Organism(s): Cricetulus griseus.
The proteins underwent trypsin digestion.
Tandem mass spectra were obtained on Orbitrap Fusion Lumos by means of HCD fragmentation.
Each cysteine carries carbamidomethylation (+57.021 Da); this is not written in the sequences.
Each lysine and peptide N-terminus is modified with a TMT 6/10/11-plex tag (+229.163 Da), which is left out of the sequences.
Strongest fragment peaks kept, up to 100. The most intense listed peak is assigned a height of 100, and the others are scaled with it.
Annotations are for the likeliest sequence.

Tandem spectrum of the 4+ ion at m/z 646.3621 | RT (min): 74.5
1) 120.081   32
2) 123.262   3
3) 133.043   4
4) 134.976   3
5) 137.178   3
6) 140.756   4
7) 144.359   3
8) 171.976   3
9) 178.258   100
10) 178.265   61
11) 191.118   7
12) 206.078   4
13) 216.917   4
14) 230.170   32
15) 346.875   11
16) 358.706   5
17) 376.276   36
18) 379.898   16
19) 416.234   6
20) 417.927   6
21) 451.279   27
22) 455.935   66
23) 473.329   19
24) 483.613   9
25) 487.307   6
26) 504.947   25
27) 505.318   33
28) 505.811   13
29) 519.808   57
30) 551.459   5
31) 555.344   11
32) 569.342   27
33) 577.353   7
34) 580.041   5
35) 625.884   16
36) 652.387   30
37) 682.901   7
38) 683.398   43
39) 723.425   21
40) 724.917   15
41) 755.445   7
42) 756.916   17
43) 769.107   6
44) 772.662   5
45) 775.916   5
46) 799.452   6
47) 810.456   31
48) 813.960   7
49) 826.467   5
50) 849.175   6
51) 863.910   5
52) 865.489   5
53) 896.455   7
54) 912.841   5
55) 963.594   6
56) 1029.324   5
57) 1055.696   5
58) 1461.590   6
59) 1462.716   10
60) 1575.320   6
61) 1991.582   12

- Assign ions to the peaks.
  imm(F) 120.081 | whole tag 230.170 | b5+++ 346.875 | y1 376.276 | b6+++ 379.898 | b2 416.234 | b4++ 451.279 | b8+++ 455.935 | y2-H2O 487.307 | b9+++ 504.947 | y2 505.318 | b5++ 519.808 | b6++ 569.342 | b7++ 625.884 | y3 652.387 | b8++ 683.398 | y4 723.425 | b9++ 756.916 | y5 810.456

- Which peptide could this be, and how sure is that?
  ADKQHVLDM[+15.9949]LFSAFEK (confidence 0.99)

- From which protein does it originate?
  General transcription factor IIF subunit 2 (Gtf2f2, G3H834), residues 178 to 193.

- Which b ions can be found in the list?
  b2, b4, b5, b6, b7, b8 and b9.